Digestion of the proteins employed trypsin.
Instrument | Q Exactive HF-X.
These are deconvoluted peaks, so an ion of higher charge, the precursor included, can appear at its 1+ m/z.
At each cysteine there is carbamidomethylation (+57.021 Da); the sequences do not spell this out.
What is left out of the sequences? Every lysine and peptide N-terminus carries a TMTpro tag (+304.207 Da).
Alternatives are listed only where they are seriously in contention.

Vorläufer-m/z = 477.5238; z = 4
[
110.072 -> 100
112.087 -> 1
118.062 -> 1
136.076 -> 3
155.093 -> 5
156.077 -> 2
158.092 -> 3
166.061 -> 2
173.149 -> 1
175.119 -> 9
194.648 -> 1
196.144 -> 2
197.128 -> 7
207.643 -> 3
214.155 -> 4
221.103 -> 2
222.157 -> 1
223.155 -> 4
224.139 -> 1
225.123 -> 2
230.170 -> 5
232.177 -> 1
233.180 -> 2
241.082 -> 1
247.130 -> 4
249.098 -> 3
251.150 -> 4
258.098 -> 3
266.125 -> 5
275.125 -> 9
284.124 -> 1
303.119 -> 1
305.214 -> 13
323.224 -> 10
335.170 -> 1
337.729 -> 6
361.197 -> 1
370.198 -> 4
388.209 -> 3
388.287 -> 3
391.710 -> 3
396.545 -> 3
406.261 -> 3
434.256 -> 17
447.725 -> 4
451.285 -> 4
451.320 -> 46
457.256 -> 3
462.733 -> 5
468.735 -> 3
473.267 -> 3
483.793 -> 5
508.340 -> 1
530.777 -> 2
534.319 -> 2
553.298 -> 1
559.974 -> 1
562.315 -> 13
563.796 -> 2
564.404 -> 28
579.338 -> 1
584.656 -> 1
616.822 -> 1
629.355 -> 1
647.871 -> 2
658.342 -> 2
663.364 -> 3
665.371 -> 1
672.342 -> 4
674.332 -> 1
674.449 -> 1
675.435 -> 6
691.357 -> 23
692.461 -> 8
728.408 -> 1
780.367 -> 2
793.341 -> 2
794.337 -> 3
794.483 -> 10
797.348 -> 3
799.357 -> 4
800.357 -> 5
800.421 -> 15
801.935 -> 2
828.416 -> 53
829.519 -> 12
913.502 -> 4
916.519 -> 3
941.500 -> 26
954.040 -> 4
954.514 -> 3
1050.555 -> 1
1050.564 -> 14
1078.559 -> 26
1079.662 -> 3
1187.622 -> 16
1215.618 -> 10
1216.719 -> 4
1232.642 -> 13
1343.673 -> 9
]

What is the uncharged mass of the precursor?
With 1.00728 as the proton mass, (m/z − 1.00728) × 4 = 1906.066 Da.

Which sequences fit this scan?
EQEHIHHQLK (confidence 99%)

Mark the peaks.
{"451.32": "y1", "564.40": "y2", "692.46": "y3", "829.52": "y4", "483.79": "y5 2+", "1079.66": "y6", "1216.72": "y7", "434.26": "b1", "562.32": "b2", "691.36": "b3", "828.42": "b4", "941.50": "b5", "1078.56": "b6", "1215.62": "b7", "1343.67": "b8", "672.34": "b8 2+", "674.45": "y3-H2O", "675.44": "y3-NH3", "728.41": "y9-H2O 2+", "674.33": "b3-NH3", "530.78": "b6-H2O 2+", "406.26": "a1", "534.32": "a2", "663.36": "a3", "800.42": "a4", "913.50": "a5", "1050.56": "a6", "1187.62": "a7", "473.27": "p-NH3 4+", "954.04": "p 2+", "223.16": "internal-HI-CO", "247.13": "internal-HH-CO", "251.15": "internal-HI", "266.13": "internal-HQ", "275.13": "internal-HH", "388.21": "internal-HIH", "110.07": "immonium H", "305.21": "tag ion"}

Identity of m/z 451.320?
Ion y1 is the peak at m/z 451.320: the last residue (K), charge 1+.